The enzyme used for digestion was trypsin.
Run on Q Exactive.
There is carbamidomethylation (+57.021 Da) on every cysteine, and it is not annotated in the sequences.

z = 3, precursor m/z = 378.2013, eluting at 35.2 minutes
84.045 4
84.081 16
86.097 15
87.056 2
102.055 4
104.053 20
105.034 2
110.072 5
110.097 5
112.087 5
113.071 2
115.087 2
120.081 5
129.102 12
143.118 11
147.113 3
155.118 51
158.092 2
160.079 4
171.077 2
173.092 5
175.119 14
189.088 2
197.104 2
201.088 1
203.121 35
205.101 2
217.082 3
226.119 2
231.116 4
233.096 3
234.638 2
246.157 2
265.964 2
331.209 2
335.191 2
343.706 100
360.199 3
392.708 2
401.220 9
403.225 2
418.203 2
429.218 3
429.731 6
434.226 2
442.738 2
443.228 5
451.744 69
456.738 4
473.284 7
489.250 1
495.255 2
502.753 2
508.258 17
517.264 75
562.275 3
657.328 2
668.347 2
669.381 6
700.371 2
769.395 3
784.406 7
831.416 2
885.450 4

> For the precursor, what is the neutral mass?
1131.582 Da, calculated as (m/z − 1.00728) × 3.

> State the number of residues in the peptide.
10 residues long.

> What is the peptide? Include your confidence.
- VMTDGRLNAR, 99%

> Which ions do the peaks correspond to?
{"y1": 175.119, "y2": 246.157, "y3": 360.199, "y4": 473.284, "y6^2": 343.706, "y7^2": 401.220, "y8^2": 451.744, "y9^2": 517.264, "b2": 231.116, "y1-NH3": 158.092, "y6-NH3": 669.381, "y6-NH3^2": 335.191, "y7-NH3": 784.406, "y7-NH3^2": 392.708, "y8-NH3": 885.450, "y8-H2O^2": 442.738, "y8-NH3^2": 443.228, "y9-H2O^2": 508.258, "a2": 203.121, "int TD-CO": 189.088, "int MT-CO": 205.101, "int TD": 217.082, "int MT": 233.096, "Imm-L/I": 86.097, "Imm-N": 87.056, "Imm-M": 104.053, "Imm-R-NH3": 112.087}